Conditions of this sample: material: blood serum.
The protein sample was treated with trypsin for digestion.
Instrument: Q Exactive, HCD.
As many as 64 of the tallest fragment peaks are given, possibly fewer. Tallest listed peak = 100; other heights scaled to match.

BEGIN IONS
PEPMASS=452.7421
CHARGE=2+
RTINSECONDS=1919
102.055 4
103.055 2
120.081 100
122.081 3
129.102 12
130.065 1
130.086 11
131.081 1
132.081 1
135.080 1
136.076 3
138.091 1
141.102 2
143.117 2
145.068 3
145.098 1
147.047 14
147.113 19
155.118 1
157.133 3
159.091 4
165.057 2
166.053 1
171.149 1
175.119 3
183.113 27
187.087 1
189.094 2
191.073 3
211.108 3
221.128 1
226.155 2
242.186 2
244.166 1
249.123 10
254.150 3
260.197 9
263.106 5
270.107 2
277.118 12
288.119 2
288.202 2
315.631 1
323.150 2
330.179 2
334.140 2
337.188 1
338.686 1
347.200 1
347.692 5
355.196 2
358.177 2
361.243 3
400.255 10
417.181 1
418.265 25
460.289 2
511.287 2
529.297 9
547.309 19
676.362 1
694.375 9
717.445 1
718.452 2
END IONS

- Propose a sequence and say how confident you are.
    (-17.03)-QVFEGTLK	firm, 99%

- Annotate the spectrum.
  102.06	immonium E
120.08	immonium F
129.10	y1-H2O
130.09	y1-NH3
147.11	y1
183.11	a2
211.11	b2
242.19	y2-H2O
249.12	int(FE-CO)
260.20	y2
270.11	int(EGT-H2O)
277.12	int(FE)
288.12	int(EGT)
330.18	a3
334.14	int(FEG)
338.69	y6-H2O²⁺
347.69	y6²⁺
358.18	b3
361.24	y3
400.26	y4-H2O
418.27	y4
529.30	y5-H2O
547.31	y5
676.36	y6-H2O
694.38	y6

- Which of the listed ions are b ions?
  b2 and b3.